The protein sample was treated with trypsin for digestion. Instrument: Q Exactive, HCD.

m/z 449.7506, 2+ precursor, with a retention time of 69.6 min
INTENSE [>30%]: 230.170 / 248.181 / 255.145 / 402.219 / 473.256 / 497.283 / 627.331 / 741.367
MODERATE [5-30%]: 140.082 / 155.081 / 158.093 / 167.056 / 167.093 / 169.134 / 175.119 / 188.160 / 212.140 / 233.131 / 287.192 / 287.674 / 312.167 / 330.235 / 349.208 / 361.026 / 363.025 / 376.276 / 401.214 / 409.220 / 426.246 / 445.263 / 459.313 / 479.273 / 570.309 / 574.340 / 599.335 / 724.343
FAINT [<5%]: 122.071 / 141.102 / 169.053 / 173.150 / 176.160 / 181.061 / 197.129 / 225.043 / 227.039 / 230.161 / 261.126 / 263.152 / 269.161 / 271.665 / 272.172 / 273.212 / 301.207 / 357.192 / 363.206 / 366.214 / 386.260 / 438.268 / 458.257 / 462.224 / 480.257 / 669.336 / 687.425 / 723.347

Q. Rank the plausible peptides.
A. (+229.16)-GDAPGPR
Estimated probability: 0.99
Next best: -

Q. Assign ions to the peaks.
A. {"155.081": "internal PG", "158.093": "y1-NH3", "175.119": "y1", "230.170": "cleaved tag", "255.145": "y2-NH3", "272.172": "y2", "287.192": "b1", "312.167": "y3-NH3", "402.219": "b2", "409.220": "y4-NH3", "426.246": "y4", "445.263": "a3", "473.256": "b3", "480.257": "y5-NH3", "497.283": "y5", "570.309": "b4", "599.335": "a5", "627.331": "b5"}

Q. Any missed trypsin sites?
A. None were missed.

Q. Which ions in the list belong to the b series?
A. b1, b2, b3, b4 and b5.

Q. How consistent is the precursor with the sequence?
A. theoretical_mz=449.7508; error=-0.5 ppm.